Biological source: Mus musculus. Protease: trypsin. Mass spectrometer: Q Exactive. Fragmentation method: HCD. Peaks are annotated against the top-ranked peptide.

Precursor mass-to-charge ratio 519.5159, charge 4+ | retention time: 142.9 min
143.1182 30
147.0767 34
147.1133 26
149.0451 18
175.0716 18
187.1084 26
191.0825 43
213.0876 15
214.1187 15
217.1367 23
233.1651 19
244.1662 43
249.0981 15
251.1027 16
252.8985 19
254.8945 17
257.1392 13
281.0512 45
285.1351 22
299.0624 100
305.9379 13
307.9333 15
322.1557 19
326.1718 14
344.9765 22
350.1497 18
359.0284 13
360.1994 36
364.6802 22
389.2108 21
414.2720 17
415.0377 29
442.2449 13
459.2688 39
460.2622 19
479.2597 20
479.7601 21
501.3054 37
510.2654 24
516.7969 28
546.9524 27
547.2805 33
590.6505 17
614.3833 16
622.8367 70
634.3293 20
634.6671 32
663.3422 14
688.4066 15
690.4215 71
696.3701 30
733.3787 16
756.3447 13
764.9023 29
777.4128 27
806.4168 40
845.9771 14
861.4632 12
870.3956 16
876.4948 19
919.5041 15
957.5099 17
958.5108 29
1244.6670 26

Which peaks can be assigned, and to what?
147.1133 [y1] | 806.4168 [y7] | 919.5041 [y8] | 516.7969 [y9²⁺] | 1244.6670 [y11] | 622.8367 [y11²⁺] | 696.3701 [y12²⁺] | 764.9023 [y13²⁺] | 510.2654 [y13³⁺] | 590.6505 [y15³⁺] | 634.3293 [y16³⁺] | 663.3422 [y17³⁺] | 175.0716 [b2] | 187.1084 [y2-NH3] | 147.0767 [a2] | 326.1718 [internal PDI] | 634.6671 [y16³⁺+i]

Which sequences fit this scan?
SSMLQHFPDILPREYGGK - secure, 99%

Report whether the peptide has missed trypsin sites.
1 altogether: after R13.

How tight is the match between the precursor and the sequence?
Computed m/z 519.5149, giving +1.9 ppm error.